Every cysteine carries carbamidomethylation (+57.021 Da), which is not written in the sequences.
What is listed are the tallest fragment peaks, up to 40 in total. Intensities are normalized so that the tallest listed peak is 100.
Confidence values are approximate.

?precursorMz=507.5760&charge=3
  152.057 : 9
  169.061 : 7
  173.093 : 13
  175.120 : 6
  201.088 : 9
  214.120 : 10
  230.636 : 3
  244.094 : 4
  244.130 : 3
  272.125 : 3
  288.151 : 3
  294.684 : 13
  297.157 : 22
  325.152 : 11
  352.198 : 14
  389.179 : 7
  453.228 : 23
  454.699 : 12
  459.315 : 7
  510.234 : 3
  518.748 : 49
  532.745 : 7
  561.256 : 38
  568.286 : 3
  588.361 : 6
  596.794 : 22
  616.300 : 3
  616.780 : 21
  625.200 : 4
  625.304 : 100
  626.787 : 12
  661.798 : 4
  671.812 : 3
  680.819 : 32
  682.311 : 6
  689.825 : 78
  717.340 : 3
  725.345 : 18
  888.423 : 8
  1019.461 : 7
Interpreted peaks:
  459.315 y3
  588.361 y4
  294.684 y4++
  352.198 y5++
  453.228 y7++
  518.748 y8++
  568.286 y9++
  596.794 y10++
  625.304 y11++
  689.825 y12++
  725.345 y13++
  272.125 b3
  888.423 y7-NH3
  1019.461 y8-NH3
  510.234 y8-NH3++
  616.300 y11-H2O++
  680.819 y12-H2O++
  244.130 a3
  173.093 AE-CO internal
  201.088 AE internal
  214.120 GGV internal
  244.094 EGG internal
Peptide call: AAEGGVMSDDERRK
Confidence: firm, 99%
PTMs: none; Elemental formula: C59H101N21O24S; Calculated monoisotopic mass: 1519.7049 Da; Share of listed intensity explained: 71%; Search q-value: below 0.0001; Protein match: Cytoplasmic protein (SPO3566, Q5LMJ7); Protein positions: 175-188; Order taken from the database: S8-D9, R12-K14

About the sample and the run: The study covers Alteromonas macleodii and Ruegeria pomeroyi DSS-3. Conditions of this sample: strain: DSS-3; material: cells; medium: acetate. The digest was prepared with trypsin. The measurements were made on Orbitrap Fusion.